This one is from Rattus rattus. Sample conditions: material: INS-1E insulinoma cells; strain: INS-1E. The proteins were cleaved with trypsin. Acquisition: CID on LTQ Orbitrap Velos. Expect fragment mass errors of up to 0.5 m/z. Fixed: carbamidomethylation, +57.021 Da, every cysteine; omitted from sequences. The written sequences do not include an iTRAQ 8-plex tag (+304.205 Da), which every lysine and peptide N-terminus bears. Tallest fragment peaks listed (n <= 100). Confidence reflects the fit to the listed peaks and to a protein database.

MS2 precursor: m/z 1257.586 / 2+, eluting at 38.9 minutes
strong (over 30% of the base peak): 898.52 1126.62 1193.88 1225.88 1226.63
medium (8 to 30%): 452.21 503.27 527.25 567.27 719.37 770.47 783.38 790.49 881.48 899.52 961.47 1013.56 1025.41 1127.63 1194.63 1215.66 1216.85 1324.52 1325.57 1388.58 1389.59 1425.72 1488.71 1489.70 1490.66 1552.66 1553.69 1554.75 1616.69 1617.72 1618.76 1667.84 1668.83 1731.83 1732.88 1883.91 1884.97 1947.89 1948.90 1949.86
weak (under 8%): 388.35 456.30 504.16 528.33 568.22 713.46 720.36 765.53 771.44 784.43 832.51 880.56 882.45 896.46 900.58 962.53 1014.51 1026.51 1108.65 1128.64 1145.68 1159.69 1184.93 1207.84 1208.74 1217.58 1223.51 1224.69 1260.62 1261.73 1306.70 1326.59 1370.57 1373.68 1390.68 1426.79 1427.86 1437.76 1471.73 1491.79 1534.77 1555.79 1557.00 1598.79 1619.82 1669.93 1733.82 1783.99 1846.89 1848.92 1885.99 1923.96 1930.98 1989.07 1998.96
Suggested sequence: M[Oxidation]DTDLETM[Oxidation]DLDQGGEALAPR, probability 0.99
PTMs: oxidation on M1 and oxidation on M8 | Bond coverage: 13 of 19 | Measured neutral mass: 2513.157 Da | Residues whose order the peaks leave open: T7-D9, G14-E15, L17-R20
Marked peaks:
m/z 456.30: y4
m/z 527.25: y5
m/z 713.46: y7
m/z 770.47: y8
m/z 898.52: y9
m/z 1013.56: y10
m/z 1126.62: y11
m/z 1489.70: y14
m/z 1618.76: y15
m/z 1731.83: y16
m/z 1846.89: y17
m/z 1947.89: y18
m/z 452.21: b1
m/z 567.27: b2
m/z 783.38: b4
m/z 896.46: b5
m/z 1025.41: b6
m/z 1616.69: b11
m/z 880.56: y9-H2O
m/z 881.48: y9-NH3
m/z 1223.51: y12-H2O
m/z 1471.73: y14-H2O
m/z 1930.98: y18-NH3
m/z 1598.79: b11-H2O
m/z 1388.58: b9 or y13
m/z 528.33: y5 13C
m/z 568.22: b2 13C
m/z 771.44: y8 13C
m/z 784.43: b4 13C
m/z 882.45: y9-NH3 13C
m/z 899.52: y9 13C
m/z 1014.51: y10 13C
m/z 1026.51: b6 13C
m/z 1127.63: y11 13C
m/z 1490.66: y14 13C
m/z 1617.72: b11 13C
m/z 1619.82: y15 13C
m/z 1732.88: y16 13C
m/z 1948.90: y18 13C